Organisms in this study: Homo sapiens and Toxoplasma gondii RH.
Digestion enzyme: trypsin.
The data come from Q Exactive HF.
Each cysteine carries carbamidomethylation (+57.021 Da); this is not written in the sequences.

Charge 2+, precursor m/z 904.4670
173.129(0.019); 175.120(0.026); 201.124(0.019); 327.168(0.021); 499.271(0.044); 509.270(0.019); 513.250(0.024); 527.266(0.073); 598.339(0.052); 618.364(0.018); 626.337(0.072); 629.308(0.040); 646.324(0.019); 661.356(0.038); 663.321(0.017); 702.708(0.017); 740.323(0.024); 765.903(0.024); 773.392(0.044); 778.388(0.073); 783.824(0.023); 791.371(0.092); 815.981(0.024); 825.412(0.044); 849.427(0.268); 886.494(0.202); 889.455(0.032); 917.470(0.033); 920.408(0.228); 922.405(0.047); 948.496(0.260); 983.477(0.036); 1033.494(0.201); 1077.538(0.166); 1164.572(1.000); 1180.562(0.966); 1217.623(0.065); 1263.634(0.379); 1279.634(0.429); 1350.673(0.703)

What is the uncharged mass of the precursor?
Result 1806.919 Da; calc: (m/z − 1.00728) × 2.

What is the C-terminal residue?
R (arginine).

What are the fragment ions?
175.120 is y1 +R | 618.364 is y5 | 778.388 is y6 +C | 849.427 is y7 +A | 948.496 is y8 +V | 1077.538 is y9 +E | 1164.572 is y10 +S | 1263.634 is y11 +V | 1350.673 is y12 +S | 201.124 is b2 +TV | 327.168 is b4-H2O | 173.129 is a2

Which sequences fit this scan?
TVGSLSVSEVACTQTLR - almost certain, 99%

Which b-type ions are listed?
b2.

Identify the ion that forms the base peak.
That's y10 at m/z 1164.572, in other words the last 10 residues (SEVACTQTLR), charge 1+.

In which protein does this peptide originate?
Putative transmembrane protein (BN1205_009940, B9QI43, Toxoplasma gondii), residues 148 to 164.

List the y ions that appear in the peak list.
y1, y5, y6, y7, y8, y9, y10, y11 and y12.